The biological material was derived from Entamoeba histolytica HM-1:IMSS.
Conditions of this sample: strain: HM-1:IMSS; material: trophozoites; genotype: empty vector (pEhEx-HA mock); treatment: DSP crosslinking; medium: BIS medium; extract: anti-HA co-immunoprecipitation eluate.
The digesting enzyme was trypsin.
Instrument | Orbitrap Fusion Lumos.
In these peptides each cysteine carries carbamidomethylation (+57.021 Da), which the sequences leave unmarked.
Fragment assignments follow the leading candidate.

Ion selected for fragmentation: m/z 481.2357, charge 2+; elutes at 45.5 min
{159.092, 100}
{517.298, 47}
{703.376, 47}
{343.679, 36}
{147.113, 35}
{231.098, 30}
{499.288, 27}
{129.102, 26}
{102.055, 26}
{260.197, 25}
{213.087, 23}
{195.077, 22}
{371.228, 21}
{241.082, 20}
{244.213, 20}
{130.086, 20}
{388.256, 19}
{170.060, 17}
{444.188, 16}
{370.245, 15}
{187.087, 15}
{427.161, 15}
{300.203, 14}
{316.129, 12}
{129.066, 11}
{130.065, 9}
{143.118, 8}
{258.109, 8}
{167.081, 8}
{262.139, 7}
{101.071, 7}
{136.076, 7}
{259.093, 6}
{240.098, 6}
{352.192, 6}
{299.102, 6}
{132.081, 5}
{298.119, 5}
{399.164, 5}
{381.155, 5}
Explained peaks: y1 147.113, y2 260.197, y3 388.256, y4 517.298, y5 703.376, y5^2+ 352.192, b2 259.093, y1-H2O 129.102, y1-NH3 130.086, y3-H2O 370.245, y3-NH3 371.228, y4-H2O 499.288, y5-NH3^2+ 343.679, b2-H2O 241.082, b3-H2O 427.161, a1 102.055, a2 231.098, internal EQ-H2O 240.098, internal EQ 258.109, internal EW-H2O 298.119, internal EW 316.129, internal WEQ 444.188, imm(Q) 101.071, imm(W) 159.092
Assignment: EEWEQLK (prob. 99%)
Modified residues: none
Calculated monoisotopic mass: 960.4553 Da
Error: +1.6 ppm
Bonds covered: 5 of 6
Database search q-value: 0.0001
Protein match: Coronin (EHI_083590, C4M943)
Protein positions: 398-404
Species: Entamoeba histolytica
Order not fixed by the main ion series: none